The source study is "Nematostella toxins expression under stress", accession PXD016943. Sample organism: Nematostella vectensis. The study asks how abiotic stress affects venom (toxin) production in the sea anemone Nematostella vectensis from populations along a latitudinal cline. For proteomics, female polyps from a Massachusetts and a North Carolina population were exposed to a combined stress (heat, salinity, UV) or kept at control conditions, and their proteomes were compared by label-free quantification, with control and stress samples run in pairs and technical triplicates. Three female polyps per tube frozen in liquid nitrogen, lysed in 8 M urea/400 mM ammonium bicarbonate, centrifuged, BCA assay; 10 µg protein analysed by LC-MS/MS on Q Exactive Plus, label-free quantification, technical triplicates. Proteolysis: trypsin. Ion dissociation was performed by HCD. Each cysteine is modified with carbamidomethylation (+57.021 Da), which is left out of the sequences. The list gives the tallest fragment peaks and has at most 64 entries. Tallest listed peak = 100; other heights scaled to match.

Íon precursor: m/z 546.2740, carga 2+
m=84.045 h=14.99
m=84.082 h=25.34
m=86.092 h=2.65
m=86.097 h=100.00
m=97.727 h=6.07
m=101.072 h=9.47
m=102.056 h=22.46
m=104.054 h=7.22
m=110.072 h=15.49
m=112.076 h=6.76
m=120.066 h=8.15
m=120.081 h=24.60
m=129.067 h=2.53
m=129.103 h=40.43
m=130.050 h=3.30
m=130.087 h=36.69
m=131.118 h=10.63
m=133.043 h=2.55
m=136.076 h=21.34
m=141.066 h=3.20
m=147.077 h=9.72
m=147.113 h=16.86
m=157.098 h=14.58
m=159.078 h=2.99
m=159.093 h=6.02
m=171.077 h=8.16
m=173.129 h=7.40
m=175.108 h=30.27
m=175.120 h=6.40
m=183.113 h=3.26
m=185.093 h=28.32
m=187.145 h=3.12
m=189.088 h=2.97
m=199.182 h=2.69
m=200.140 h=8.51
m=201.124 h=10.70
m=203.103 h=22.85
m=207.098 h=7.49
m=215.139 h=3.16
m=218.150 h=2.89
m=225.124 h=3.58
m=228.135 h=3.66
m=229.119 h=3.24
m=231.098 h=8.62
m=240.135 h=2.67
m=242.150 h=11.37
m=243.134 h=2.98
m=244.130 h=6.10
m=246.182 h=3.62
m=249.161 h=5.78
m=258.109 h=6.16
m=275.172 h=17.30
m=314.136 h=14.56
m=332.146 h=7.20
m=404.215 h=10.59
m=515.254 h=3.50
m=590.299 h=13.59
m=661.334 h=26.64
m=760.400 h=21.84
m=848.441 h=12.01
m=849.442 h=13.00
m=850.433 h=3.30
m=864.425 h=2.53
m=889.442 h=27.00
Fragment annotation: y1 at 147.113, y2 at 218.150, y3 at 275.172, y4 at 404.215, y5 at 590.299, y6 at 661.334, y7 at 760.400, y8 at 889.442, b2 at 203.103, b3 at 332.146, y1-H2O at 129.103, y1-NH3 at 130.087, y2-H2O at 200.140, y2-NH3 at 201.124, b2-H2O at 185.093, b3-H2O at 314.136, a2 at 175.108, EGA internal at 258.109, imm(E-H2O) at 84.045, imm(K-NH3) at 84.082, imm(E) at 102.056, imm(W) at 159.093
Proposed sequence: TTEVAWEGAK (99%)
PTMs: none
Theoretical neutral mass: 1090.5295 Da
Explained intensity: 52%
Bonds covered: 8 of 9
From protein: MARVEL domain-containing protein (NEMVEDRAFT_v1g231875, A7RIV0)
Residues: 152-161
Neutral mass: 1090.533 Da